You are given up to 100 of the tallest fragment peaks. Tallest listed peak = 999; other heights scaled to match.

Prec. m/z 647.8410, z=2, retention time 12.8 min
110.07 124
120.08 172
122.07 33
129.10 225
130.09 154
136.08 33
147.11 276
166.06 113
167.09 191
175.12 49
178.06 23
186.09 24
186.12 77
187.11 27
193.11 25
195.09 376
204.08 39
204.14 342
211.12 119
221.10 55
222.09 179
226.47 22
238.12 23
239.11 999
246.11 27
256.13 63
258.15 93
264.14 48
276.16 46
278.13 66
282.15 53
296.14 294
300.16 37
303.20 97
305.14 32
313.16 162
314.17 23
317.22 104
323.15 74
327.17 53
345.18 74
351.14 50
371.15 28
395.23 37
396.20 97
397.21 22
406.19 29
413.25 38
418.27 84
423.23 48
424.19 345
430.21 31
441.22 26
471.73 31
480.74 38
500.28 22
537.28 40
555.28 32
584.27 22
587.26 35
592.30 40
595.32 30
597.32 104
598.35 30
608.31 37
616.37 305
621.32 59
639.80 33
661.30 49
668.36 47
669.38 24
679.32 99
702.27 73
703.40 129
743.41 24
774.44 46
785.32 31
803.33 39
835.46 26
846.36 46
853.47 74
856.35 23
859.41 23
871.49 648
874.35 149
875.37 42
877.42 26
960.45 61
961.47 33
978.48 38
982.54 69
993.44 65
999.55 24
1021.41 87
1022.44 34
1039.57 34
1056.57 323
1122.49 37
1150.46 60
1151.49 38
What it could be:
1. THGQPASPTTLGK - 99%
PTMs: none
Calculated monoisotopic mass: 1293.6677 Da
Intensity explained: 68%
Bond coverage: 11 of 12
Measured neutral mass: 1293.667 Da
Residues the ladder does not order: P8-T9
Annotation:
ion	m/z
y1+ +K	147.11
y2+ +G	204.14
y3+ +L	317.22
y4+ +T	418.27
y6+ +PT	616.37
y7+ +S	703.40
y8+ +A	774.44
y9+ +P	871.49
y10+ +Q	999.55
y10++	500.28
y11+ +G	1056.57
y12++ +H	597.32
b2+ +TH	239.11
b3+ +G	296.14
b4+ +Q	424.19
b7+ +PAS	679.32
b9+ +PT	877.42
y1-H2O+	129.10
y1-NH3+	130.09
y2-H2O+	186.12
y2-NH3+	187.11
y6-H2O+	598.35
b2-H2O+	221.10
b3-H2O+	278.13
b4-H2O+	406.19
b7-H2O+	661.30
b9-H2O+	859.41
b9-H2O++	430.21
b10-H2O+	960.45
b10-H2O++	480.74
b11-H2O++	537.28
a2+	211.12
a4+	396.20
int HG-CO	167.09
int GQ	186.09
int HG	195.09
int PAS-H2O	238.12
int PAS	256.13
int PTT-H2O	282.15
int PTT	300.16
int HGQ	323.15
immonium H	110.07

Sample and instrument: Cleavage enzyme: trypsin. Tandem mass spectra were obtained by HCD.